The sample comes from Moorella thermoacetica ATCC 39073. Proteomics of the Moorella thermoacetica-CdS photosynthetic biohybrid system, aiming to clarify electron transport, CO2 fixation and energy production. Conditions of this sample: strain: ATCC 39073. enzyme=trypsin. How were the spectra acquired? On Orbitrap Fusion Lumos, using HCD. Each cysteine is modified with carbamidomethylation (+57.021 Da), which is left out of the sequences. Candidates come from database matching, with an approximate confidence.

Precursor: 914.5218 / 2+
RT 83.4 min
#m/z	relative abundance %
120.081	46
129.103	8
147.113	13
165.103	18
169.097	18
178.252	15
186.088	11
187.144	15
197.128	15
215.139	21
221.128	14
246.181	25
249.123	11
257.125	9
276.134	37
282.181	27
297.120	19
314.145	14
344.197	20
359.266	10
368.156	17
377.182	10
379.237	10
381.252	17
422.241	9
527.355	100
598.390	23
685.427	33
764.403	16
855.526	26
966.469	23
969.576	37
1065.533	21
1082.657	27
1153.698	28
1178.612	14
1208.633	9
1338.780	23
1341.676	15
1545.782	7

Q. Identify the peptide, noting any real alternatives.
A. ITFQGQALNGLSAPAIVK
ID confidence: 99%

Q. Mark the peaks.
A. 120.081: imm(F); 129.103: y1-18; 147.113: y1; 169.097: internal AP; 186.088: internal QG; 187.144: a2; 197.128: b2-18; 215.139: b2; 221.128: internal TF-28; 246.181: y2; 249.123: internal TF; 257.125: internal GQA; 276.134: internal FQ; 282.181: internal PAI; 314.145: internal QGQ; 344.197: b3-18; 359.266: y3; 377.182: internal TFQ; 381.252: internal PAIV; 527.355: y5; 598.390: y6; 685.427: y7; 855.526: y9; 969.576: y10; 1082.657: y11; 1153.698: y12; 1338.780: y14

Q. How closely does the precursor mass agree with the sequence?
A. Since the calculated m/z is 914.5200, the error works out to +2.0 ppm.

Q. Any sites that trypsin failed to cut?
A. The peptide contains none.

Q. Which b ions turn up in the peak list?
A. b2.

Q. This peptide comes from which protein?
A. Amino acid/amide ABC transporter ATP-binding protein 2, HAAT family (Moth_2498, Q2RFK9), residues 59 to 76.